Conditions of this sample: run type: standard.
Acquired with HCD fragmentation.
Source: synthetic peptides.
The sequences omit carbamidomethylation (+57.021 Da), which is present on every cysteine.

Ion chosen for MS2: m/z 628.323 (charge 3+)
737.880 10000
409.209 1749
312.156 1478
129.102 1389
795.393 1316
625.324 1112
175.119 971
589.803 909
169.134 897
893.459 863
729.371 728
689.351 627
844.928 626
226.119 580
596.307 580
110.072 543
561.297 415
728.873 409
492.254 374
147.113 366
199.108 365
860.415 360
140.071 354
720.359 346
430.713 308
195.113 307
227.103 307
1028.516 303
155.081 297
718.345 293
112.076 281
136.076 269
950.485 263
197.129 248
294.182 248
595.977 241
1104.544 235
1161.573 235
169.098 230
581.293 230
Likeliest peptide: PPVDPQAGPGPGPGRAAGER
Confidence: 0.90
Modifications: none | Matched intensity: 77% | Precursor neutral mass: 1881.947 Da | Stretches of unproven order: P9-E19
Fragment ions:
y1	175.119
y12^2+	561.297
y13^2+	589.803
y14^2+	625.324
y15^2+	689.351
y16^2+	737.880
y17^2+	795.393
y18^2+	844.928
y19^2+	893.459
b2	195.113
b3	294.182
b4	409.209
y10-NH3	950.485
y13-NH3	1161.573
y13-NH3^2+	581.293
y16-H2O^2+	728.873
y16-NH3^2+	729.371
int GP	155.081
int PV-CO	169.134
int PV	197.129
int PQ	226.119
int PVD	312.156